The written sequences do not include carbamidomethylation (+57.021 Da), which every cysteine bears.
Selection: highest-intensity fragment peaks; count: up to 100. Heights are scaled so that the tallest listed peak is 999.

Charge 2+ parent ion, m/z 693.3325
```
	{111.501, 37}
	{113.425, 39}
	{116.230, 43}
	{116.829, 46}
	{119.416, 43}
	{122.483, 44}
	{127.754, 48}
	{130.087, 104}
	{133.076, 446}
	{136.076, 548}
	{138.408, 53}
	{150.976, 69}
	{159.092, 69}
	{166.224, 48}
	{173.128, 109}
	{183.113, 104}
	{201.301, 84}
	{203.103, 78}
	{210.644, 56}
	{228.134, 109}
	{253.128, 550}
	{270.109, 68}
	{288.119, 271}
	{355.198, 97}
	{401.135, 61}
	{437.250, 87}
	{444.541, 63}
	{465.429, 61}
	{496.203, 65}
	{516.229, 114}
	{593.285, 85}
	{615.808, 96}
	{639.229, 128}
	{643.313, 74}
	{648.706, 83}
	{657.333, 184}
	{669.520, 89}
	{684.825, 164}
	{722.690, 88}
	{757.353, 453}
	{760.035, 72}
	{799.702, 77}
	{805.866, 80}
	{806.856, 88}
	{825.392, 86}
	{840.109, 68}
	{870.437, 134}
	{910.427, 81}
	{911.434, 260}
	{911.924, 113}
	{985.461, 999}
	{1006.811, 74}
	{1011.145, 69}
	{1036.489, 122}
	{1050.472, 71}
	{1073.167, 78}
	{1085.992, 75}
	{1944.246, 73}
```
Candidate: GETIDIDGYQFK
Confidence: very likely
Theoretical neutral mass: 1384.6511 Da; Matched intensity: 37%; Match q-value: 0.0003; Precursor neutral mass: 1384.650 Da; Residues whose order the peaks leave open: G1-T3, D7-K12
Identified fragments: y1-NH3 at 130.087, imm Y at 136.076, b3-H2O at 270.109, b3 at 288.119, b5 at 516.229, precursor-NH3^2 at 684.825, y6 at 757.353, y7 at 870.437, y8 at 985.461

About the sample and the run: The peptides result from digestion with trypsin. Instrument | Orbitrap Fusion Lumos. Fragment m/z values are singly charged equivalents where a charge could be assigned, and as recorded otherwise.